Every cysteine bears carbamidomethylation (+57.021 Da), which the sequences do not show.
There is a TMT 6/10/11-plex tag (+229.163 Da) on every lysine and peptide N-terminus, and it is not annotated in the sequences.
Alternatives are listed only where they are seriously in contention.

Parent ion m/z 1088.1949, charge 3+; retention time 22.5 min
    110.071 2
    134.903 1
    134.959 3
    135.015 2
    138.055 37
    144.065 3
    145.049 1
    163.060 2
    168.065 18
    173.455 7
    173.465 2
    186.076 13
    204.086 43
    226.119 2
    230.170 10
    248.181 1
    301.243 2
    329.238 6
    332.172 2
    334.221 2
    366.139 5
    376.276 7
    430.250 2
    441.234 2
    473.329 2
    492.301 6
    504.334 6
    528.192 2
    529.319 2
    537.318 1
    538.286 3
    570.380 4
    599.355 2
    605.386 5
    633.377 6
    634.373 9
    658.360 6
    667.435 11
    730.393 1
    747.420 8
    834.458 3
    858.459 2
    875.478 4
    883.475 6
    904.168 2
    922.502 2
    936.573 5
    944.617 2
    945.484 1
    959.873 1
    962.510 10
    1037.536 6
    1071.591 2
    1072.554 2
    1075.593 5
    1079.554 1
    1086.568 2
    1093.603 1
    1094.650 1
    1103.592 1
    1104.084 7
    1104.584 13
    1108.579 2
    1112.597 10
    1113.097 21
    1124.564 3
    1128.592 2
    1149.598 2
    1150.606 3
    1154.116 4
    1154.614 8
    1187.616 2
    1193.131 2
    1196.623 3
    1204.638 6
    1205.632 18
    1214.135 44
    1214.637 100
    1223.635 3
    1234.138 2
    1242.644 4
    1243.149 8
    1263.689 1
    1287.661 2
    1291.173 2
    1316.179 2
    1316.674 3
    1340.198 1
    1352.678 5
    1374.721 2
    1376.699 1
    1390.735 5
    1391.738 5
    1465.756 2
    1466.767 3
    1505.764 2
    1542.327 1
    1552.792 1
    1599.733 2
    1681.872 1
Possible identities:
- VYINDSVELSQNEQK with an N-glycan of about 1038 Da, composition not settled (prob. 0.90)
Matched peaks: HexNAc fragment 138.055, HexNAc fragment 144.065, HexNAc-2H2O 168.065, HexNAc-H2O 186.076, HexNAc 204.086, cleaved tag 230.170, a1 301.243, b1 329.238, HexHexNAc 366.139, y1 376.276, b2 492.301, y2 504.334, Hex2HexNAc 528.192, b3 605.386, y3 633.377, y4-NH3 730.393, y4 747.420, b5 834.458, y5-NH3 858.459, y5 875.478, y6-NH3 945.484, y6 962.510, y7 1075.593, Y0++ 1112.597, Y0++ iso1 1113.097, b8 1149.598, b8 iso1 1150.606, y8-NH3 1187.616, y8 1204.638, Y1++ 1214.135, Y1++ iso1 1214.637, y10 1390.735, y10 iso1 1391.738, y11 1505.764

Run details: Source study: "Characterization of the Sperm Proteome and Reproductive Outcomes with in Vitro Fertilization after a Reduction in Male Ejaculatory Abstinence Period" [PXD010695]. Species: Homo sapiens. Digestion: trypsin. Instrument: Orbitrap Fusion (fragmentation by HCD).